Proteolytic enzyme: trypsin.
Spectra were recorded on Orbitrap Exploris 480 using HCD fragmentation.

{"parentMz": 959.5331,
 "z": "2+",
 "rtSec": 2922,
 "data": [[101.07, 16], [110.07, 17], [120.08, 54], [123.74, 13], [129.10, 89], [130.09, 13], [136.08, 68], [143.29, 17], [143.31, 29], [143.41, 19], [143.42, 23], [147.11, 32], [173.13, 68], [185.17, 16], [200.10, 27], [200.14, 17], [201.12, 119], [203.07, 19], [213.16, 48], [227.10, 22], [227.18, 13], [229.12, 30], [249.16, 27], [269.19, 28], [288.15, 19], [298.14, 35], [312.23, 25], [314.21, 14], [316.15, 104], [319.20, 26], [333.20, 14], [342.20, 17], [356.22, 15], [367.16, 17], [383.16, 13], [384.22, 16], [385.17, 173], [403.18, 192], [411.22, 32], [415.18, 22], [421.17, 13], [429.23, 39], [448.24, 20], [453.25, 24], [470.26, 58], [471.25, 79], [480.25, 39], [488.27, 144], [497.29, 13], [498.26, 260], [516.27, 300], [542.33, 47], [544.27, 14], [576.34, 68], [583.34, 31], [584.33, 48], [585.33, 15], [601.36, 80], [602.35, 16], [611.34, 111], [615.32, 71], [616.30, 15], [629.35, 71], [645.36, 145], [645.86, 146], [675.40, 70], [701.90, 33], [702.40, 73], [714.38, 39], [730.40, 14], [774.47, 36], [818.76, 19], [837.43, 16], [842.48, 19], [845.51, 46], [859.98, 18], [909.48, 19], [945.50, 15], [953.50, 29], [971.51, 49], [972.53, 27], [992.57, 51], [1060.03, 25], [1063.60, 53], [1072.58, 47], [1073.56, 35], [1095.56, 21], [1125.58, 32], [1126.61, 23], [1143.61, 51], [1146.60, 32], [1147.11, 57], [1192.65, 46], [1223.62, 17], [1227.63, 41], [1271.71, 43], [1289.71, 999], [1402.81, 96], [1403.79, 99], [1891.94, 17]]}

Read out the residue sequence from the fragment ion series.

For precursor m/z 959.5331 and charge 2+: neutral mass 1917.052 Da.

y series read C-terminus first; origin at water plus a proton (19.018):
y1 147.11: +128.09 = K
y3 319.20: +172.09 = a gap consistent with A + T
y4 448.24: +129.04 = E
y5 576.34: +128.10 = K
y6 675.40: +99.06 = V
y7 774.47: +99.07 = V
y8 845.51: +71.04 = A
y9 992.57: +147.06 = F
y10 1063.60: +71.03 = A
y11 1192.65: +129.05 = E
y12 1289.71: +97.06 = P
y13 1402.81: +113.10 = L/I
Between the last y ion and the whole peptide (MH+): 515.25 = a gap (residues unknown)

Beginning at a proton (1.007), read the b ions from the N-terminus:
b2 201.12: +200.11 = a gap consistent with L/I + S, or T + V
b3 288.15: +87.03 = S
b4 403.18: +115.03 = D
b5 516.27: +113.09 = L/I
b6 629.35: +113.08 = L/I
b 1073.56: +444.21 = a gap (residues unknown)

Partial sequence: [200.11]SDLLPEAFAVVKE[172.09]K. Any L could be I.

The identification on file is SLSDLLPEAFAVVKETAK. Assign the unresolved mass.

SL accounts for the 200.11 gap (calc. 200.116).
TA accounts for the 172.09 gap (calc. 172.085).
The whole peptide comes to 1917.046 Da, against 1917.052 measured.

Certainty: 0.99
Identified fragments: 120.08 F immonium | 129.10 y1-18 | 130.09 y1-17 | 147.11 y1 | 173.13 a2 | 200.14 y2-18 | 201.12 b2 | 203.07 internal SD | 227.10 internal PE | 227.18 internal LL | 229.12 internal DL | 288.15 b3 | 298.14 internal PEA | 316.15 internal LSD | 319.20 y3 | 342.20 internal DLL | 385.17 b4-18 | 403.18 b4 | 411.22 internal LPEA | 429.23 internal LSDL | 448.24 y4 | 488.27 y9-17^2 | 498.26 b5-18 | 516.27 b5 | 576.34 y5 | 601.36 a6 | 611.34 b6-18 | 615.32 internal PEAFAV | 629.35 b6 | 645.36 y12^2 | 645.86 y12^2 isotope | 675.40 y6 | 701.90 y13^2 | 774.47 y7 | 837.43 b8-18 | 845.51 y8 | 992.57 y9 | 1063.60 y10 | 1073.56 b10 | 1192.65 y11 | 1271.71 y12-18 | 1289.71 y12 | 1402.81 y13